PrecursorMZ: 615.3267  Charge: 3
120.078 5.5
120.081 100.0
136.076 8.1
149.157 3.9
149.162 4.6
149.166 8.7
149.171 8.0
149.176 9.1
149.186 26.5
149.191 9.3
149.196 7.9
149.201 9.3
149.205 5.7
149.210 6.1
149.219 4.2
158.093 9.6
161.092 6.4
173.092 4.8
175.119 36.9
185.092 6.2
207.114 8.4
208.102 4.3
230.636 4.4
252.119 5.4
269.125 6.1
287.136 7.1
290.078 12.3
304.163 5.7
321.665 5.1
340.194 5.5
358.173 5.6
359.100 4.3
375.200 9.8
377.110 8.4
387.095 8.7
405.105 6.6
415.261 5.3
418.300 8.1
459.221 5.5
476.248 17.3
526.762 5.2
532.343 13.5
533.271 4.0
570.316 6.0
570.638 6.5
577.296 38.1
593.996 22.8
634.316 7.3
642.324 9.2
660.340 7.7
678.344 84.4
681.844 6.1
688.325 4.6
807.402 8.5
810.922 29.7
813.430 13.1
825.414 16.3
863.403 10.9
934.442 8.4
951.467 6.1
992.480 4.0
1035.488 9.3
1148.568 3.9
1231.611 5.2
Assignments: 175.119 y1, 593.996 prec-64(3+), 532.343 b2, 863.403 y7-17, 158.093 y1-17, 1035.488 y9-17, 934.442 y8-17, 418.300 b1, 136.076 Y immonium, 660.340 y5, 287.136 y2-17, 951.467 y8, 304.163 y2, 526.762 y9(2+), 230.636 y3(2+), 1148.568 y10-17
Proposed sequence: (+304.21)-INM(+15.99)LTAGYAERER [near certain, 99%]
Modified residues: a TMTpro tag on the N-terminus and oxidation on M3 | Theoretical neutral mass: 1842.9583 Da | Precursor mass error: -0.0 ppm | Explained intensity: 22% | Bond coverage: 8 of 12 | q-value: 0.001 | Measured neutral mass: 1842.958 Da | Residues whose order the peaks leave open: M3-L4, A6-Y8, A9-E10

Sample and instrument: The sample derives from Mus musculus. Sample conditions: strain: Ts65Dn x B6C3F1 offspring; material: cerebral cortex synaptic fraction; extract: Triton-insoluble synaptic fraction. Enzyme used for proteolysis: trypsin. Note that the instrument was Orbitrap Fusion.